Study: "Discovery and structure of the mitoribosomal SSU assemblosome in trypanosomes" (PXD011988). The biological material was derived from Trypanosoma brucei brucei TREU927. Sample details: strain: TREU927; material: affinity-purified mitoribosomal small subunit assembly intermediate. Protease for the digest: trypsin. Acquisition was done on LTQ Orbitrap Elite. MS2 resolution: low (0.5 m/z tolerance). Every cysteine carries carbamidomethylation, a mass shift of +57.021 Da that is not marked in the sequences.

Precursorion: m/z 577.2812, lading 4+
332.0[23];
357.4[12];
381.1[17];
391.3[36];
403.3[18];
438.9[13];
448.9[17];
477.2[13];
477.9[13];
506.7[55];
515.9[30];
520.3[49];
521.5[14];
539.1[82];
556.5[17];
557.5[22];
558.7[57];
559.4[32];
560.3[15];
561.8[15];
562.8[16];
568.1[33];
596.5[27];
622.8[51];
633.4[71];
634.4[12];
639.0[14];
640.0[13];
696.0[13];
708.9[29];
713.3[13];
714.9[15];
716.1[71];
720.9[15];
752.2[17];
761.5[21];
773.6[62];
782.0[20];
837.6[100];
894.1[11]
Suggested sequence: RWELQMRDEWDQLEPFK
Assignment confidence: high, 99%
Close rivals: none
PTMs: none
Monoisotopic mass: 2305.0950 Da
Precursor mass error: +0.3 ppm
Share of listed intensity explained: 55%
Peaks accounted for:
837.6	b12²⁺
716.1	b10²⁺
633.4	y5
773.6	b11²⁺
558.7	b8²⁺ or b12³⁺
622.8	b9²⁺
520.3	y4
391.3	y3
515.9	b11³⁺
596.5	y9²⁺ or b13³⁺
761.5	y6
720.9	b16³⁺
438.9	y7²⁺
713.3	b5
357.4	b5²⁺
634.4	y5 13C
894.1	b13²⁺